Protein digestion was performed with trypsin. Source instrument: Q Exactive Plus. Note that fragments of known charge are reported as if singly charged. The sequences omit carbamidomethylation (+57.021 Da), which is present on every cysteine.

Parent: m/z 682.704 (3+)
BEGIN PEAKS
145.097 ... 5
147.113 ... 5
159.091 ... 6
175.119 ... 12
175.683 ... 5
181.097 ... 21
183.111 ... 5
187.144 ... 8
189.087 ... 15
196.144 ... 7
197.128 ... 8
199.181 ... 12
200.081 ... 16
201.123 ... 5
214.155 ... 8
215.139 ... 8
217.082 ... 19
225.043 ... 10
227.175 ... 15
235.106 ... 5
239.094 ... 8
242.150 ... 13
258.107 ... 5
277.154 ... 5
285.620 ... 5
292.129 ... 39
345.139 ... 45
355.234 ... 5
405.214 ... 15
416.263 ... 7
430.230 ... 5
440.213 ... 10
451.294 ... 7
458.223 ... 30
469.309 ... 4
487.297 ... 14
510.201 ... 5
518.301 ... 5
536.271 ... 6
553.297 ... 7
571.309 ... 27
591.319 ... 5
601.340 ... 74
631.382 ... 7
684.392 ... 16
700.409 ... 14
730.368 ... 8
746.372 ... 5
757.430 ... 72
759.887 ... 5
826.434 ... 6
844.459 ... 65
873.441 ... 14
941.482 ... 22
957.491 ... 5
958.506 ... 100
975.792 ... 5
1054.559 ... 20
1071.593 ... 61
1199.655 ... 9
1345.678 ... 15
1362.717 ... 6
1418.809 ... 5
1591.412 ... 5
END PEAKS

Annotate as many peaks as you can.
175.12 [y1 +R]; 416.26 [y3 +QI]; 487.30 [y4 +A]; 601.34 [y5 +N]; 700.41 [y6 +V]; 757.43 [y7 +G]; 844.46 [y8 +S]; 958.51 [y9 +N]; 1071.59 [y10 +L]; 1199.66 [y11 +Q]; 1362.72 [y12 +Y]; 217.08 [b2 +SE]; 345.14 [b3 +Q]; 458.22 [b4 +I]; 571.31 [b5 +L]; 684.39 [b6 +I]; 941.48 [y9-NH3]; 1054.56 [y10-NH3]; 591.32 [y11-H2O 2+]; 1345.68 [y12-NH3]; 440.21 [b4-H2O]; 553.30 [b5-H2O]; 189.09 [a2]; 430.23 [a4]; 199.18 [int IL-CO]; 214.16 [int QI-CO]; 227.18 [int IL]; 242.15 [int QI]; 258.11 [int EQ]; 277.15 [int IY]; 292.13 [int YQ]; 355.23 [int QIL]; 405.21 [int IYQ]; 518.30 [int LIYQ]

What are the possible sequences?
* SEQILIYQLNSGVNAQIR, 99%

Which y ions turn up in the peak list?
y1, y3, y4, y5, y6, y7, y8, y9, y10, y11 and y12.